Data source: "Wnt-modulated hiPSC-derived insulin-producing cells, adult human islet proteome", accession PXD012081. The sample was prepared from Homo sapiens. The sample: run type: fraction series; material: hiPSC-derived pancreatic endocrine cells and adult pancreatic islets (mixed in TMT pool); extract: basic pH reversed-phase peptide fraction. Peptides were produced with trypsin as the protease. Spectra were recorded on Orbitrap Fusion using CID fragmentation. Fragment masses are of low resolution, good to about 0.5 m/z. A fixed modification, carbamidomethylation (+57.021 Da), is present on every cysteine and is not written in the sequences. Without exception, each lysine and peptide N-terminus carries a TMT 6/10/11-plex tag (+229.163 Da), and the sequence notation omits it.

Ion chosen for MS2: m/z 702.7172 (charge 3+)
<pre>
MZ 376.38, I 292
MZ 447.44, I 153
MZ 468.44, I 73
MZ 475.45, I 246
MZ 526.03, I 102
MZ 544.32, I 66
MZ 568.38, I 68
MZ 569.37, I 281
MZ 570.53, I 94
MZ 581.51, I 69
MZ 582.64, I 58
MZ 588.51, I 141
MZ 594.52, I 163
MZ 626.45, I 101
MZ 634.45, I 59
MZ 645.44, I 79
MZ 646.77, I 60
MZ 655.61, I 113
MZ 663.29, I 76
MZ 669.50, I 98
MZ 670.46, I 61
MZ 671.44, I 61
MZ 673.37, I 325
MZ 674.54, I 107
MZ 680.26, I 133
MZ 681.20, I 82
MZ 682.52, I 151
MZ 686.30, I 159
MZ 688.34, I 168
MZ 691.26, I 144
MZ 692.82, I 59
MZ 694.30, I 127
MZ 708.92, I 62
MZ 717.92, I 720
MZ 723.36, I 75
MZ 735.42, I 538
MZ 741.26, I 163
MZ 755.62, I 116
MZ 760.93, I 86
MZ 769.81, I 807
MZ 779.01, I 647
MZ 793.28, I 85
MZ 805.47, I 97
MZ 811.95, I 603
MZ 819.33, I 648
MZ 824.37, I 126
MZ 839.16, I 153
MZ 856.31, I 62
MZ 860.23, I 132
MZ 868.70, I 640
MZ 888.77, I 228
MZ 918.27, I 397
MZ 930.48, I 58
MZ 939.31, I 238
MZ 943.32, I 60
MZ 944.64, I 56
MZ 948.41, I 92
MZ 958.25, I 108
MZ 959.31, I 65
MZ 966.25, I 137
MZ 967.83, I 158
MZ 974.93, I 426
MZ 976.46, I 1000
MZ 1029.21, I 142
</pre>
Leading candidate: TVNELQNLSSAEVVVPR + a sodium ion in place of a proton (+21.982 Da) (site open) [tentative, 40%]
Measured neutral mass: 2105.130 Da
Assignments: b3 544.32 | y5 569.37 | y5 isotope 570.53 | b10^2+ 669.50 | b12^2+ 769.81 | b13^2+ 819.33 | y15^2+ 839.16 | y8 856.31 | b14^2+ 868.70 | y16^2+ 888.77 | b15^2+ 918.27